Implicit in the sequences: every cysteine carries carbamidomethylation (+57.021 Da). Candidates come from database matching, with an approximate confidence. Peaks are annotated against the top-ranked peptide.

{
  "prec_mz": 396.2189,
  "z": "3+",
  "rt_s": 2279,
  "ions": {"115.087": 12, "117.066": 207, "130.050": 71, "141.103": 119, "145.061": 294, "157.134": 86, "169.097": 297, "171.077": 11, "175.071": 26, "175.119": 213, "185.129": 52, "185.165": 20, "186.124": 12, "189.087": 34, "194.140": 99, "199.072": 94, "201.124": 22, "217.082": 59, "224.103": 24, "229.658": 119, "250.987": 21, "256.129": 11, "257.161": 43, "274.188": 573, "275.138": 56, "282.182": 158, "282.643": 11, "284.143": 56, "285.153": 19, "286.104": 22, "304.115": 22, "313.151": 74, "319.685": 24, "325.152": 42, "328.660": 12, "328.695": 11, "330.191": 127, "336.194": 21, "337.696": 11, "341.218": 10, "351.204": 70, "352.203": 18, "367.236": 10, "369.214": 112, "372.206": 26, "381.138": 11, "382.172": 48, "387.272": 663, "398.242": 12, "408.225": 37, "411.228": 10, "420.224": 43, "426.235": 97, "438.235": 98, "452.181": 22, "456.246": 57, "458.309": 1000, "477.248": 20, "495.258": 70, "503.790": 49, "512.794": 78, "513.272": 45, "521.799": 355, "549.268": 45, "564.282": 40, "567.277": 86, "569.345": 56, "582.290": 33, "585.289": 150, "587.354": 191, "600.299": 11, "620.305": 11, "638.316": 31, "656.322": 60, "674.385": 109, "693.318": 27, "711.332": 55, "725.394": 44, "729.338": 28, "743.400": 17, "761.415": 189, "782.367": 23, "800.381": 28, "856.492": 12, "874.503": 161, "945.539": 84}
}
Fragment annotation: y(1) +R 175.119, y(2) +V 274.188, y(3) +L 387.272, y(3)^2 194.140, y(4) +A 458.309, y(4)^2 229.658, y(5) +E 587.354, y(6) +S 674.385, y(6)^2 337.696, y(7) +S 761.415, y(8) +L 874.503, y(9) +A 945.539, y(10)^2 +P 521.799, b(2) +GS 145.061, b(4) +PA 313.151, b(5) +L 426.235, b(6) +S 513.272, b(7) +S 600.299, b(8) +E 729.338, b(9) +A 800.381, y(2)-NH3 257.161, y(5)-H2O 569.345, y(7)-H2O 743.400, y(7)-H2O^2 372.206, y(8)-H2O 856.492, y(10)-H2O^2 512.794, b(3)-H2O 224.103, b(5)-H2O 408.225, b(6)-H2O 495.258, b(7)-H2O 582.290, b(8)-H2O 711.332, b(9)-H2O 782.367, a(2) 117.066, a(5) 398.242, PA-CO internal 141.103, AL-CO internal 157.134, PA internal 169.097, SS internal 175.071, AL internal 185.129, SE-CO internal 189.087, SE-H2O internal 199.072, LS internal 201.124, SE internal 217.082, SPA internal 256.129, PAL internal 282.182, SSE-H2O internal 286.104, SSE internal 304.115, SPAL internal 369.214, PALSS internal 456.246, PALSSE internal 585.289
Candidate peptides: {"GSPALSSEALVR": "99%"}
Modifications: none
Chemical formula: C50H87N15O18
Calculated mass: 1185.6354 Da
Mass error: -0.4 ppm
Bond coverage: 10 of 11

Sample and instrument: Species of origin: Homo sapiens. Digest: trypsin. Method used for fragmentation: HCD.